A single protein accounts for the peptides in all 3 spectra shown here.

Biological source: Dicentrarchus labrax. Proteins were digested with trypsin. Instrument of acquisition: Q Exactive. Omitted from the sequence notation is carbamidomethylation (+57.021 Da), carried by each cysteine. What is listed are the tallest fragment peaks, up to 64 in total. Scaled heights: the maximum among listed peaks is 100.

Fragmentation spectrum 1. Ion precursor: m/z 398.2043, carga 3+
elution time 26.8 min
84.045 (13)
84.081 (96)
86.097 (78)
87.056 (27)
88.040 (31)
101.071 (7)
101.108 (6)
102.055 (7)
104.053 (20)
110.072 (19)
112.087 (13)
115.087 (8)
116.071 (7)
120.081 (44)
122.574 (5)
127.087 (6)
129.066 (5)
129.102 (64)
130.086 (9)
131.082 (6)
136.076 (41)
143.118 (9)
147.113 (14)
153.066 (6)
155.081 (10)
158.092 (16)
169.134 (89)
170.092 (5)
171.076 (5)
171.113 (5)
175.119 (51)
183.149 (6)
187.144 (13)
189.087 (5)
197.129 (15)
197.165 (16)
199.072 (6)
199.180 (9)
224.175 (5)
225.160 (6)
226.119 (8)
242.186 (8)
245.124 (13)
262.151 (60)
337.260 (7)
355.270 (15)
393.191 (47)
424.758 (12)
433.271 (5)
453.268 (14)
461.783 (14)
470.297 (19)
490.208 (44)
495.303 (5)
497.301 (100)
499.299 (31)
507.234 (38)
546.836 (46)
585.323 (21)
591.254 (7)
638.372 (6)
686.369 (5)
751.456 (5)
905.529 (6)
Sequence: KLIDDTNMSR (very strong, 99%)
Annotated peaks:
* 84.081 = K-NH3 immonium
* 169.134 = b3-H2O 2+
* 86.097 = L/I immonium
* 262.151 = y2
* 175.119 = y1
* 393.191 = y3
* 490.208 = y4-NH3
* 507.234 = y4
* 88.040 = D immonium
* 87.056 = N immonium
* 585.323 = b5
* 104.053 = M immonium
* 470.297 = b4
* 158.092 = y1-NH3
* 355.270 = b3
* 453.268 = b4-NH3
* 112.087 = R-NH3 immonium
* 245.124 = y2-NH3
* 242.186 = b2
* 591.254 = y5-NH3
* 337.260 = b3-H2O
* 101.108 = a1
* 225.160 = b2-NH3
* 122.574 = y2-H2O 2+
* 686.369 = b6
* 224.175 = b2-H2O

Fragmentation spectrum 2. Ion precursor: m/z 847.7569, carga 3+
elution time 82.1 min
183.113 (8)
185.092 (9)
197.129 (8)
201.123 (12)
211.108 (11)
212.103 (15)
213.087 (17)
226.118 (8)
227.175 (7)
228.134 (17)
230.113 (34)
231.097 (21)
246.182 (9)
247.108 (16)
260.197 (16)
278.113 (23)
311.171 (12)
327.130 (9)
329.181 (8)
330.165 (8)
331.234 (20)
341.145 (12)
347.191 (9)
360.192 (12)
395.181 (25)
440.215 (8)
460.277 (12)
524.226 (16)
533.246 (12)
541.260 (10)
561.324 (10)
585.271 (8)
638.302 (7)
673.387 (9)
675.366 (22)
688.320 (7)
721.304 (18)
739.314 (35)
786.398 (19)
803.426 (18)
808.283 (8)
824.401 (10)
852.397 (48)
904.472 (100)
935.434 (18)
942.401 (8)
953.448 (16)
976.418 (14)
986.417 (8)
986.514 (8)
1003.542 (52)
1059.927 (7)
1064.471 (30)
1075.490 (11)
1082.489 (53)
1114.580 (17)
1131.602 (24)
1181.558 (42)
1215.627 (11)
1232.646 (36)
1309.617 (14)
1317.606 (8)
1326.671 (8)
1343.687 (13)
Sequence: AWHESQITEVQTQVTQNTEALK (very strong, 99%)
Annotated peaks:
* 904.472 = y8
* 1082.489 = b9
* 1003.542 = y9
* 852.397 = b7
* 1181.558 = b10
* 1232.646 = y11
* 739.314 = b6
* 230.113 = int(QT)
* 1064.471 = b9-H2O
* 395.181 = b3
* 1131.602 = y10
* 675.366 = y6
* 231.097 = int(TE)
* 331.234 = y3
* 786.398 = y7-NH3
* 721.304 = b6-H2O
* 803.426 = y7
* 935.434 = b8-H2O
* 213.087 = int(TE-H2O)
* 228.134 = int(VQ)
* 1114.580 = y10-NH3
* 953.448 = b8
* 260.197 = y2
* 524.226 = b4
* 212.103 = int(QT-H2O)
* 1309.617 = b11
* 1343.687 = y12-NH3
* 460.277 = y4
* 201.123 = int(VT)
* 1215.627 = y11-NH3
* 561.324 = y5
* 824.401 = a7
* 183.113 = int(VT-H2O)
* 986.514 = y9-NH3
* 330.165 = int(TEV)
* 329.181 = y6-H2O 2+

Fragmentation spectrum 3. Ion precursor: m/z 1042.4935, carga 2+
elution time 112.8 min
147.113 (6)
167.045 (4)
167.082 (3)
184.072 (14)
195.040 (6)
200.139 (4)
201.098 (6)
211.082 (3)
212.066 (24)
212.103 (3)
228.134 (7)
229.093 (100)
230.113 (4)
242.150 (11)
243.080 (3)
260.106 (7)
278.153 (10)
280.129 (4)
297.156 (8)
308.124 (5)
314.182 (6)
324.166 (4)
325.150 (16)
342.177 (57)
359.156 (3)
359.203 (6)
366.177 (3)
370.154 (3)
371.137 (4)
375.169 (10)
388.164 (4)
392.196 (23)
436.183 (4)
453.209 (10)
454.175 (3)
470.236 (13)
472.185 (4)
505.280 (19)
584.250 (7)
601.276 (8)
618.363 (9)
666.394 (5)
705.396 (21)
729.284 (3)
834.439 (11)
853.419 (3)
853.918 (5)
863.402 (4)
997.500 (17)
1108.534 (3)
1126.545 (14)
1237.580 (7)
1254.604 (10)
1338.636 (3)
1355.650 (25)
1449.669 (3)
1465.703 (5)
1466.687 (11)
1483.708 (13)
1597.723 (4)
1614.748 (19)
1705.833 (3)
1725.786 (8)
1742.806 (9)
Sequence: NNIQMQTQEYESLLNMK (very strong, 99%)
Annotated peaks:
* 229.093 = b2
* 342.177 = b3
* 1355.650 = y11
* 212.066 = b2-NH3
* 392.196 = y3
* 705.396 = y6
* 505.280 = y4
* 1614.748 = y13
* 997.500 = y8
* 325.150 = b3-NH3
* 1126.545 = y9
* 470.236 = b4
* 1483.708 = y12
* 834.439 = y7
* 1466.687 = y12-NH3
* 242.150 = int(IQ)
* 278.153 = y2
* 453.209 = b4-NH3
* 375.169 = y3-NH3
* 1254.604 = y10
* 1742.806 = y14
* 618.363 = y5
* 1725.786 = y14-NH3
* 601.276 = b5
* 228.134 = int(NI)
* 260.106 = int(QM)
* 1237.580 = y10-NH3
* 584.250 = b5-NH3
* 147.113 = y1
* 201.098 = a2
* 314.182 = a3
* 1465.703 = y12-H2O
* 388.164 = int(QMQ)
* 230.113 = int(QT)
* 1597.723 = y13-NH3
* 200.139 = int(NI-CO)
* 324.166 = b3-H2O
* 863.402 = y14-NH3 2+
* 1108.534 = y9-H2O
* 212.103 = int(QT-H2O)
* 211.082 = b2-H2O
* 359.156 = int(TQE)

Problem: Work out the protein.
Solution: Keratin 18a, tandem duplicate 1 (LOC127377292, A0A8P4KAR8).

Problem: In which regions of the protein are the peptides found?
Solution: KLIDDTNMSR (193-202), AWHESQITEVQTQVTQNTEALK (275-296), NNIQMQTQEYESLLNMK (360-376).

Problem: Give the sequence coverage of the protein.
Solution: 49 of 433 residues, which is 11%.